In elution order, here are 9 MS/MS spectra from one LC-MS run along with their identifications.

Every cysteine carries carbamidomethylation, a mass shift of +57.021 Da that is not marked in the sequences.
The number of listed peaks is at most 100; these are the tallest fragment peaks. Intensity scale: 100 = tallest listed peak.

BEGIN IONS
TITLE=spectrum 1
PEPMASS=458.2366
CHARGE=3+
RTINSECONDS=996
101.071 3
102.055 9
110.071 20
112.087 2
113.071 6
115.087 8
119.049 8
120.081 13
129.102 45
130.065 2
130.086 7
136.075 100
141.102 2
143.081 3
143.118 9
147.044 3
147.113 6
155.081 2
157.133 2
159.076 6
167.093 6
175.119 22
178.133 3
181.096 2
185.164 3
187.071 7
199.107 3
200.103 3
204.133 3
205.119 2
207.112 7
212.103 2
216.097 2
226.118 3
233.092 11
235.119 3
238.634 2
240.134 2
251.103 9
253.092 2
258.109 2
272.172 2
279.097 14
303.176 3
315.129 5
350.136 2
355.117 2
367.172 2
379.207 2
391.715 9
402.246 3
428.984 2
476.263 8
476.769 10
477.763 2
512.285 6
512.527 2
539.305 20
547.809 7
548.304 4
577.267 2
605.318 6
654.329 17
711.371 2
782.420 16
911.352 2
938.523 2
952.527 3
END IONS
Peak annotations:
  175.119 y1 +R
  303.176 y2 +Q
  402.246 y3 +V
  539.305 y4 +H
  654.329 y5 +D
  782.420 y6 +K
  391.715 y6 2+
  952.527 y8 +GI
  476.769 y8 2+
  512.285 y9 2+ +A
  547.809 y10 2+ +A
  605.318 y11 2+ +D
  279.097 b2 +YD
  350.136 b3 +A
  251.103 a2
  115.087 internal AA-CO
  143.081 internal AA
  159.076 internal DA-CO
  187.071 internal DA
  200.103 internal AAG
  253.092 internal DH
  258.109 internal DAA
  315.129 internal DAAG
  101.071 imm(Q)
  110.071 imm(H)
  112.087 imm(R-NH3)
  136.075 imm(Y)
Candidate: YDAAGIKDHVQR (99%)
Formula: C59H93N19O19
Precursor error: -1.1 ppm
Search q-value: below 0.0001
Source protein: Clu domain-containing protein (PHATRDRAFT_43732, B7FT97)
Residues: 174-185

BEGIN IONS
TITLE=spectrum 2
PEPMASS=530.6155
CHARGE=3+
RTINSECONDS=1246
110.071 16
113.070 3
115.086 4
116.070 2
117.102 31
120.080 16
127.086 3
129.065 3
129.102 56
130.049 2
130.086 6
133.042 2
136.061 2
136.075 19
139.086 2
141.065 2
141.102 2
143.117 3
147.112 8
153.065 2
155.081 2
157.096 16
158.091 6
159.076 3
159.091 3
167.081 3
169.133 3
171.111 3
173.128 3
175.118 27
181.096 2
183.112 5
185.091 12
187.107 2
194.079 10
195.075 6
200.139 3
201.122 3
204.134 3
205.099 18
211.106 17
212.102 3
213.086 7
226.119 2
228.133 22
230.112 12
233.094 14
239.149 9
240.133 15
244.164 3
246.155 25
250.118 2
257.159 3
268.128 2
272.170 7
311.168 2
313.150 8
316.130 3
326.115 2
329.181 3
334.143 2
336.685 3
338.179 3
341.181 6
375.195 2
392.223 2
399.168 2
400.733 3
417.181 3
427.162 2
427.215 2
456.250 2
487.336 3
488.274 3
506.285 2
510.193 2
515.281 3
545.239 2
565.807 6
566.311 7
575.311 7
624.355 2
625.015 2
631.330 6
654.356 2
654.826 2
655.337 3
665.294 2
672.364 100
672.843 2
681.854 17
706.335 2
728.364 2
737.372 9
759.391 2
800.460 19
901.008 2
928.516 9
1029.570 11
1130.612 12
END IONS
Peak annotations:
  175.118 y1 +R
  246.155 y2 +A
  375.195 y3 +E
  488.274 y4 +L
  575.311 y5 +S
  672.364 y6 +P
  336.685 y6 2+
  800.460 y7 +K
  400.733 y7 2+
  928.516 y8 +Q
  1029.570 y9 +T
  515.281 y9 2+
  1130.612 y10 +T
  565.807 y10 2+
  631.330 y11 2+ +M
  681.854 y12 2+ +T
  228.133 b2 +VQ
  329.181 b3 +T
  672.843 b12 2+
  158.091 y1-NH3
  654.356 y6-H2O
  655.337 y6-NH3
  392.223 y7-NH3 2+
  456.250 y8-NH3 2+
  506.285 y9-H2O 2+
  737.372 y13-NH3 2+
  211.106 b2-NH3
  311.168 b3-H2O
  200.139 a2
  157.096 internal PS-CO
  167.081 internal PS-H2O
  173.128 internal SL-CO
  183.112 internal SL-H2O
  185.091 internal PS
  201.122 internal SL
  205.099 internal TM-CO
  212.102 internal QT-H2O
  230.112 internal QT
  233.094 internal TM
  257.159 internal QK
  316.130 internal TMT-H2O
  334.143 internal TMT
  427.215 internal PSLE
  566.311 y10 2+ M+1
Candidate: VQTMTTQKPSLEAR (99%)
Formula: C66H116N20O23S
Precursor error: +0.2 ppm
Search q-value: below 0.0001
Source protein: Uncharacterized protein (PTTT1_LOCUS32942, A0A8J9T9E1)
Residues: 149-162

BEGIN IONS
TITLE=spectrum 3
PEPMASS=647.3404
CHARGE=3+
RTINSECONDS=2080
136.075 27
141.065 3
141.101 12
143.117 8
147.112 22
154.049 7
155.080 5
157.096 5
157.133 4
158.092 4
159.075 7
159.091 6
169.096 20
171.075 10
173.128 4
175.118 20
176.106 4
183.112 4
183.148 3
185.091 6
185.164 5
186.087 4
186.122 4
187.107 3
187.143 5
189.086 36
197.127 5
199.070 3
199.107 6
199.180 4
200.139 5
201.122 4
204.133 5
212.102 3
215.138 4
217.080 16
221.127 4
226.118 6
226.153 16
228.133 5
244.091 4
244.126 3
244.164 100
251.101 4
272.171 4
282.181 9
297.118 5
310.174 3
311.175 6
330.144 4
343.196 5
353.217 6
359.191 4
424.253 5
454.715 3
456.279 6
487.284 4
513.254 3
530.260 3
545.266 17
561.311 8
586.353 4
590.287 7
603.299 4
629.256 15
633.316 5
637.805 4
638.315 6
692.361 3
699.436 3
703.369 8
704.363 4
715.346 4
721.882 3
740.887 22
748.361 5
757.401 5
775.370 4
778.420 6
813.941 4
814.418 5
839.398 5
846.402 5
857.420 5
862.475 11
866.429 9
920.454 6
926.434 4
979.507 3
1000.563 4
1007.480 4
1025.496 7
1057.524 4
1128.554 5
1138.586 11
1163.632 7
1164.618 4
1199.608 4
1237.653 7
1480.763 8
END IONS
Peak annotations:
  147.112 y1 +K
  244.164 y2 +P
  359.191 y3 +D
  487.284 y4 +K
  586.353 y5 +V
  699.436 y6 +L
  1000.563 y9 +DSV
  1163.632 y10 +Y
  721.882 y13 2+ +AAH
  778.420 y14 2+ +I
  813.941 y15 2+ +A
  862.475 y16 2+ +P
  217.080 b2 +SE
  226.153 y2-H2O
  199.070 b2-H2O
  189.086 a2
  282.181 internal PAI
  343.196 internal VKD
  353.217 internal PAIA
  424.253 internal PAIAA
  456.279 internal LVKD
  561.311 internal PAIAAH
  136.075 imm(Y)
Candidate: SEPAIAAHYDSVLVKDPK (99%)
Formula: C87H138N22O28
Precursor error: -2.9 ppm
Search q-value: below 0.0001
Source protein: phosphoenolpyruvate carboxylase (ptpepc2, F1SXA2)
Residues: 901-918

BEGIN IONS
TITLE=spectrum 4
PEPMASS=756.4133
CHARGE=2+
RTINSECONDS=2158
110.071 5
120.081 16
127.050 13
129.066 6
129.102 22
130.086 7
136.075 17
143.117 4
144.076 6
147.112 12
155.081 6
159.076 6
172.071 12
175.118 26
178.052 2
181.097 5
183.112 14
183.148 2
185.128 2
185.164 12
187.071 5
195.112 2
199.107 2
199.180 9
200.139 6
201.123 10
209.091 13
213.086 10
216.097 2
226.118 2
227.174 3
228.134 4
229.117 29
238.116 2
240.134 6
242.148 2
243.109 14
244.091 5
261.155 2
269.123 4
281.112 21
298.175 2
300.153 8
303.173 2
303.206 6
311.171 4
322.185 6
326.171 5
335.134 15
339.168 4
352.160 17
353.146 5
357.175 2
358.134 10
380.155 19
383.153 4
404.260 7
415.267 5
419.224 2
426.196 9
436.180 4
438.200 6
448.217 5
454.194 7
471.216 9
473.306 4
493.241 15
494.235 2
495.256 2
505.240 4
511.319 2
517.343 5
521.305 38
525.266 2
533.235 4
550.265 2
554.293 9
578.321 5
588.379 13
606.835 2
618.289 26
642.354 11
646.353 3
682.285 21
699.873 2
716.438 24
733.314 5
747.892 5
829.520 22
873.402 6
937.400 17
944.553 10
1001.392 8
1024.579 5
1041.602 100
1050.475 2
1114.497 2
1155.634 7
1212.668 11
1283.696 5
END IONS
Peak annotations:
  175.118 y1 +R
  404.260 y3 +TK
  517.343 y4 +L
  588.379 y5 +A
  716.438 y6 +Q
  829.520 y7 +I
  415.267 y7 2+
  944.553 y8 +D
  1041.602 y9 +P
  521.305 y9 2+
  1155.634 y10 +N
  578.321 y10 2+
  1212.668 y11 +G
  606.835 y11 2+
  1283.696 y12 +A
  642.354 y12 2+
  699.873 y13 2+ +D
  229.117 b2 +LD
  300.153 b3 +A
  357.175 b4 +G
  471.216 b5 +N
  1024.579 y9-NH3
  339.168 b4-H2O
  454.194 b5-NH3
  550.265 b6-H2O
  201.123 a2
  747.892 precursor-NH3 2+
  129.066 internal AG
  144.076 internal GN-CO
  159.076 internal DA-CO
  172.071 internal GN
  185.128 internal AL
  187.071 internal DA
  213.086 internal PD
  242.148 internal IQ
  243.109 internal AGN
  244.091 internal DAG
  269.123 internal GNP
  326.171 internal PDI
  358.134 internal DAGN
  525.266 internal PDIQA
Candidate: LDAGNPDIQALTKR (99%)
Formula: C64H110N20O22
Precursor error: +1.1 ppm
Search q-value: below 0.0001
Source protein: Uncharacterized protein (PTTT1_LOCUS17549, A0A8J9X3T6)
Residues: 155-168

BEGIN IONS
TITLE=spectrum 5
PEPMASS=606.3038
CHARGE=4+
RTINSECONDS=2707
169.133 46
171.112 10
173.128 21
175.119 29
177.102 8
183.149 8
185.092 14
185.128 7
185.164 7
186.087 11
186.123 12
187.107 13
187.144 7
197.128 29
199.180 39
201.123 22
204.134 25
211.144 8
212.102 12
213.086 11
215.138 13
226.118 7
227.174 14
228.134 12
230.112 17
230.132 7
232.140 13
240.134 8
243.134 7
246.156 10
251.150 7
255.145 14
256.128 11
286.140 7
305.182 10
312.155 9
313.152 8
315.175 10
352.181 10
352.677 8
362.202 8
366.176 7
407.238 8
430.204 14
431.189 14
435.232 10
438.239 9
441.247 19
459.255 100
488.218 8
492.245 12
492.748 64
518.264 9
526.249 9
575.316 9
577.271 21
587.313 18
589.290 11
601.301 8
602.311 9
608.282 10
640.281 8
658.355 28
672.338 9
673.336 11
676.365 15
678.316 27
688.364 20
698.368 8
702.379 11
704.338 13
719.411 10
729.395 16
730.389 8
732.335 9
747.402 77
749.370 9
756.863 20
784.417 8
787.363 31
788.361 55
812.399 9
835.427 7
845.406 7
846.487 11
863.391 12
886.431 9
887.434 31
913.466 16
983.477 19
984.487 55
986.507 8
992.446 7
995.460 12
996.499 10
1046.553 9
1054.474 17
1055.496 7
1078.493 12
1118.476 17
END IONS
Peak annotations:
  204.134 y2 +GK
  305.182 y3 +T
  362.202 y4 +G
  459.255 y5 +P
  230.132 y5 2+
  587.313 y7 +GA
  688.364 y8 +T
  835.427 y9 +F
  995.460 y10 +C
  640.281 y12 2+ +HM(+15.99)
  526.249 y15 3+ +PSL
  575.316 b5
  676.365 b6 +T
  747.402 b7 +A
  186.123 y2-H2O
  187.107 y2-NH3
  441.247 y5-H2O
  1078.493 y11-CH4SO
  608.282 y12-CH4SO 2+
  658.355 b6-H2O
  729.395 b7-H2O
  719.411 a7
  212.102 internal TGA-H2O
  226.118 internal GAP
  230.112 internal TGA
  256.128 internal PGT
  313.152 internal PGTG
  435.232 internal PSLH
Candidate: KLGFETAVPSLHM(+15.99)CFTGAPGTGK (99%)
Formula: C107H168N28O32S2
Precursor error: +1.7 ppm
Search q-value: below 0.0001
Source protein: AAA+ ATPase domain-containing protein (PHATRDRAFT_42728, B7FPB9)
Residues: 252-274

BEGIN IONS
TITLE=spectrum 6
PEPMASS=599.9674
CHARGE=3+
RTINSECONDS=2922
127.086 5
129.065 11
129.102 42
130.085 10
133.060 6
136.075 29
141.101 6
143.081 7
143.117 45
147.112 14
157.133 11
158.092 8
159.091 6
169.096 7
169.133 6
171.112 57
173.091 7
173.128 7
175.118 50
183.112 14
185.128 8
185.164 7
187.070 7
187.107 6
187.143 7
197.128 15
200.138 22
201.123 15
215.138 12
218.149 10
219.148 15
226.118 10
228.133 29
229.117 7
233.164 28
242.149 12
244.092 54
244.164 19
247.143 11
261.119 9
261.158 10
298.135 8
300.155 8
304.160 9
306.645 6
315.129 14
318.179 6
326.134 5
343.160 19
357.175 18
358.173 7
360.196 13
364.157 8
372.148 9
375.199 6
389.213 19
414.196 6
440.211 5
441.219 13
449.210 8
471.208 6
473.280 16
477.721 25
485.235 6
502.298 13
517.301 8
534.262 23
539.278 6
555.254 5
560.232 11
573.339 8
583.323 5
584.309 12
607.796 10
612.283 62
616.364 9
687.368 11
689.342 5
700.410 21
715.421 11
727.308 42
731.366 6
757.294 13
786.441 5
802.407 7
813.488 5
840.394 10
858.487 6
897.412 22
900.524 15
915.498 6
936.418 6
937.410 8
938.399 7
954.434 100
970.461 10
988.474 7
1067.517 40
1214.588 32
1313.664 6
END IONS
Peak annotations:
  175.118 y1 +R
  304.160 y2 +E
  441.219 y3 +H
  612.283 y5 +GN
  306.645 y5 2+
  727.308 y6 +D
  364.157 y6 2+
  840.394 y7 +L
  897.412 y8 +G
  449.210 y8 2+
  954.434 y9 +G
  477.721 y9 2+
  1067.517 y10 +L
  534.262 y10 2+
  1214.588 y11 +F
  607.796 y11 2+
  1313.664 y12 +V
  171.112 b2 +LG
  242.149 b3 +A
  357.175 b4 +D
  485.235 b5 +Q
  731.366 b7 +VF
  158.092 y1-NH3
  298.135 y5-NH3 2+
  936.418 y9-H2O
  937.410 y9-NH3
  143.117 a2
  129.065 internal GA
  187.070 internal AD
  200.138 internal QV-CO
  201.123 internal LD-CO
  219.148 internal VF-CO
  228.133 internal QV
  229.117 internal LD
  233.164 internal FL-CO
  244.092 internal DQ
  247.143 internal VF
  261.158 internal FL
  315.129 internal ADQ
  318.179 internal FLG
  343.160 internal DQV
  372.148 internal GADQ
  375.199 internal QVF
  414.196 internal ADQV
Candidate: LGADQVFLGGLDGNHER (99%)
Formula: C77H120N24O26
Precursor error: -0.1 ppm
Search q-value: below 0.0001
Source protein: Glutamine--fructose-6-phosphate aminotransferase [isomerizing] (GFA1, B7G6T5)
Residues: 258-274

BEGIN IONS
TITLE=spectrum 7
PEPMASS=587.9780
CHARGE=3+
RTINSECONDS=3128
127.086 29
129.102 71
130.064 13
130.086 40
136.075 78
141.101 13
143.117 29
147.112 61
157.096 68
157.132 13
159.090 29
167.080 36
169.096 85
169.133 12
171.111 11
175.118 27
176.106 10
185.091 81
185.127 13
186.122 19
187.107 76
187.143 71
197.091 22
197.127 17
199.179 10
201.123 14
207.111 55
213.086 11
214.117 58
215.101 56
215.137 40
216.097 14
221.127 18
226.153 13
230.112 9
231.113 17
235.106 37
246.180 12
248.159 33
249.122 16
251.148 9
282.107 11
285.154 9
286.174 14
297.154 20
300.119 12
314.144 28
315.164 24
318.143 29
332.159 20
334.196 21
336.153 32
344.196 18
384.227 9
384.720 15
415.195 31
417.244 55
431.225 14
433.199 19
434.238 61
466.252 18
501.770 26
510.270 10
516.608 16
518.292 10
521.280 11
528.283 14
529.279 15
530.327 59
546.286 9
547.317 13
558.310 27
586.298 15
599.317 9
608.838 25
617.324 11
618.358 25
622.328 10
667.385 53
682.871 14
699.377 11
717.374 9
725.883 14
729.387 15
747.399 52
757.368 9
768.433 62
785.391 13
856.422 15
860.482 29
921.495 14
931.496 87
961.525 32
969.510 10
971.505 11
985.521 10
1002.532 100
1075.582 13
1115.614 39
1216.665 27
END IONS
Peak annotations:
  147.112 y1 +K
  246.180 y2 +V
  417.244 y4 +GN
  530.327 y5 +L
  667.385 y6 +H
  334.196 y6 2+
  768.433 y7 +T
  384.720 y7 2+
  931.496 y8 +Y
  466.252 y8 2+
  1002.532 y9 +A
  501.770 y9 2+
  1115.614 y10 +L
  558.310 y10 2+
  1216.665 y11 +T
  608.838 y11 2+
  725.883 y13 2+ +SF
  516.608 y14 3+ +P
  215.101 b2 +VD
  129.102 y1-H2O
  130.086 y1-NH3
  717.374 y13-NH3 2+
  197.091 b2-H2O
  187.107 a2
  282.107 internal DPS-H2O
  285.154 internal LGN
  286.174 internal TLA
  300.119 internal DPS
  318.143 internal SFT-H2O
  332.159 internal PSF
  336.153 internal SFT
  546.286 internal PSFTL
  617.324 internal PSFTLA
  136.075 imm(Y)
Candidate: VDPSFTLAYTHLGNVK (99%)
Formula: C81H124N20O24
Precursor error: +1.4 ppm
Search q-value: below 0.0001
Source protein: Ancillary SecYEG translocon subunit/Cell division coordinator CpoB TPR domain-containing protein (PTTT1_LOCUS40131, A0A8J9SBI4)
Residues: 451-466

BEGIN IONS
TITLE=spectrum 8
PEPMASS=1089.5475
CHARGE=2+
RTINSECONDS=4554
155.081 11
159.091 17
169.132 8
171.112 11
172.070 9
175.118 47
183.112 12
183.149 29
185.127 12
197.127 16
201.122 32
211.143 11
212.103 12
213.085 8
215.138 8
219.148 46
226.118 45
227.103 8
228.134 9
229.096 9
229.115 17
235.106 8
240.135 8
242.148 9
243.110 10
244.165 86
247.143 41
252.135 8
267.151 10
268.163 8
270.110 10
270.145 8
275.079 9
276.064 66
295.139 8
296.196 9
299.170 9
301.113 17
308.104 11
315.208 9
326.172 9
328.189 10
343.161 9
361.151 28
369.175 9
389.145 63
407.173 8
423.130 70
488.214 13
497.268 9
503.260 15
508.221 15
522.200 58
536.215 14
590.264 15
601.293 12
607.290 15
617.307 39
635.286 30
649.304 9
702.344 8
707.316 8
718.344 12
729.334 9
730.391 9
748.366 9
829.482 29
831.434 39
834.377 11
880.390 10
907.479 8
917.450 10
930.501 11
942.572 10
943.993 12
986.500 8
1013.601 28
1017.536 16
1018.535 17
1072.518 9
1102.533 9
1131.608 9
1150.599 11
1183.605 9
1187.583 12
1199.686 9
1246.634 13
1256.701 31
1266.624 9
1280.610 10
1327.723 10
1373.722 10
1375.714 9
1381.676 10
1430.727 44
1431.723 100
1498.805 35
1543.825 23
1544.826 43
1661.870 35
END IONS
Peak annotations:
  244.165 y2 +PK
  503.260 y4 +CV
  617.307 y5 +N
  730.391 y6 +L
  831.434 y7 +T
  930.501 y8 +V
  1017.536 y9 +S
  1373.722 y12 +QDL
  1430.727 y13 +G
  1543.825 y14 +L
  247.143 b2 +VF
  407.173 b3 +C
  522.200 b4 +D
  635.286 b5 +I
  748.366 b6 +L
  219.148 a2
  607.290 a5
  299.170 internal LGQ
  301.113 internal GQD
  389.145 internal CDI
  423.130 internal FCD
  536.215 internal FCDI
  1018.535 y9 M+1
Candidate: VFCDILGQDLSVTLNCVPK (99%)
Formula: C95H156N24O30S2
Precursor error: -2.6 ppm
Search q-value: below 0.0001
Source protein: UDP-Glucose-Pyrophosphorylase/Phosphoglucomutase (UGP/PGM, B7GE51)
Residues: 711-729

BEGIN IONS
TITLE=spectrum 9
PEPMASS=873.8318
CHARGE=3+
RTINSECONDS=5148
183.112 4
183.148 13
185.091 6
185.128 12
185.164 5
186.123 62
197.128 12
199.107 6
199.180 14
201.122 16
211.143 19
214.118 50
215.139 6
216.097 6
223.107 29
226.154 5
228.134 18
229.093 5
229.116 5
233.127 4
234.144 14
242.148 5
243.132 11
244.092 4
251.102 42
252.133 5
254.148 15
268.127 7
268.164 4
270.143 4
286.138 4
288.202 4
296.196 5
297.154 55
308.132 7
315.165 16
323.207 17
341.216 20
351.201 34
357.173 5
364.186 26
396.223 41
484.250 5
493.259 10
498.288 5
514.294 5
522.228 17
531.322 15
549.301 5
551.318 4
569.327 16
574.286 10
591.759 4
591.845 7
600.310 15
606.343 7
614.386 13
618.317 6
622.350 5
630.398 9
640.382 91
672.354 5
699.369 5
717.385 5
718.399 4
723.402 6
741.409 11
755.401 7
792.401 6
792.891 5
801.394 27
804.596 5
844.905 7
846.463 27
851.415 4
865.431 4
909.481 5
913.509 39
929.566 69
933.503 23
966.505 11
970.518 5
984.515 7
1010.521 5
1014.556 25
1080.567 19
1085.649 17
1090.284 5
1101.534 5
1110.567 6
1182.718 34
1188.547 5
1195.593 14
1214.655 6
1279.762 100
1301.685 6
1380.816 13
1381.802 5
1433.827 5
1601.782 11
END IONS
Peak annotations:
  234.144 y2 +SK
  493.259 y5 +SAT
  606.343 y6 +L
  929.566 y9 +PLL
  1085.649 y11 +GV
  1182.718 y12 +P
  1279.762 y13 +P
  640.382 y13 2+
  1380.816 y14 +T
  214.118 b2 +NV
  315.165 b3 +T
  600.310 b5 +VW
  984.515 b9
  1433.827 y15-H2O
  297.154 b3-H2O
  396.223 b4-H2O
  966.505 b9-H2O
  1080.567 b10-NH3
  186.123 a2
  183.112 internal VT-H2O
  183.148 internal PL-CO
  185.091 internal PS
  185.128 internal LA
  197.128 internal VP
  199.107 internal TP
  201.122 internal VT
  211.143 internal PL
  252.133 internal PPG
  254.148 internal PGV
  268.127 internal PST-H2O
  270.143 internal ATP
  286.138 internal PST
  351.201 internal PPGV
  498.288 internal PSTVL
  569.327 internal PSTVLA
Candidate: NVTVWPSTVLAATPPGVPLLLSATSK (90%)
Formula: C121H199N29O35
Precursor error: +2.0 ppm
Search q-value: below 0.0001
Source protein: Uncharacterized protein (PTTT1_LOCUS41566, A0A8J9T3A8)
Residues: 291-316

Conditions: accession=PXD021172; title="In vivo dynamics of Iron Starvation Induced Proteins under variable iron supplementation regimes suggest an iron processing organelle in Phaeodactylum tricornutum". Sample origin: Phaeodactylum tricornutum. The study follows the in vivo localisation of fluorescently tagged iron starvation induced proteins in the diatom Phaeodactylum tricornutum under different iron sources and iron status. A global proteomic analysis compared iron-deficient cells with iron-deficient cells exposed to the siderophore-analogue gallium-desferrichrome (Ga(III)-DFCH) to identify cellular responses to siderophores. Sample conditions: material: cells. Enzyme used for proteolysis: trypsin. The mass spectrometer was Q Exactive Plus.